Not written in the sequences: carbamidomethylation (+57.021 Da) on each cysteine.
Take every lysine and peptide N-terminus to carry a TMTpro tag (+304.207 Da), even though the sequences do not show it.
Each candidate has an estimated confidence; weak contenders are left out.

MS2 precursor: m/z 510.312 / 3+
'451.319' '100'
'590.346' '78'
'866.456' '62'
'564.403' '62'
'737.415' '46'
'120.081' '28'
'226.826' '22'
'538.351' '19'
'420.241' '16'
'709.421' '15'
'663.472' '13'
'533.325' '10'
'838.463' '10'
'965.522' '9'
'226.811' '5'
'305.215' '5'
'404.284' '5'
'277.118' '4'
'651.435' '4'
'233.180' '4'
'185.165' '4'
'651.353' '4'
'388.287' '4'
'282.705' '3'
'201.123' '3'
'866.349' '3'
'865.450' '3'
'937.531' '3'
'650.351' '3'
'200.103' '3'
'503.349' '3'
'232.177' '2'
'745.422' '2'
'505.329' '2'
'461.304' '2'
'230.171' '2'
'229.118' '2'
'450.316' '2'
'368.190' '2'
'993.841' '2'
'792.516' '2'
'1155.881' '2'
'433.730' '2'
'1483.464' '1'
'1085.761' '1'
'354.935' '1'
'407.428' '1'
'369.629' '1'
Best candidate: DLGFEVIK
Confidence in the match: near certain
PTMs: only the fixed ones
Calculated monoisotopic mass: 1527.9158 Da
Intensity explained: 82%
Bonds covered: 7 of 7
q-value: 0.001
Residues the ladder does not order: none
Ion assignments:
'451.319' '100' <y1>
'590.346' '78' <b3>
'866.456' '62' <b5>
'564.403' '62' <y2>
'737.415' '46' <b4>
'120.081' '28' <Imm-F>
'226.826' '22' <?>
'538.351' '19' <?>
'420.241' '16' <b1>
'709.421' '15' <a4>
'663.472' '13' <y3>
'533.325' '10' <b2>
'838.463' '10' <a5>
'965.522' '9' <b6>
'226.811' '5' <?>
'305.215' '5' <intact tag>
'404.284' '5' <?>
'277.118' '4' <int FE>
'651.435' '4' <?>
'233.180' '4' <?>
'185.165' '4' <?>
'651.353' '4' <?>
'388.287' '4' <?>
'282.705' '3' <y2²⁺>
'201.123' '3' <int EV-CO>
'866.349' '3' <?>
'865.450' '3' <?>
'937.531' '3' <a6>
'650.351' '3' <?>
'200.103' '3' <?>
'503.349' '3' <?>
'232.177' '2' <?>
'745.422' '2' <?>
'505.329' '2' <a2>
'461.304' '2' <?>
'230.171' '2' <?>
'229.118' '2' <int EV>
'450.316' '2' <?>
'368.190' '2' <?>
'993.841' '2' <?>
'792.516' '2' <y4>
'1155.881' '2' <?>
'433.730' '2' <?>
'1483.464' '1' <?>
'1085.761' '1' <?>
'354.935' '1' <?>
'407.428' '1' <?>
'369.629' '1' <?>

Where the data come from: Peptides were generated by digestion with trypsin. Spectra from Orbitrap Fusion Lumos.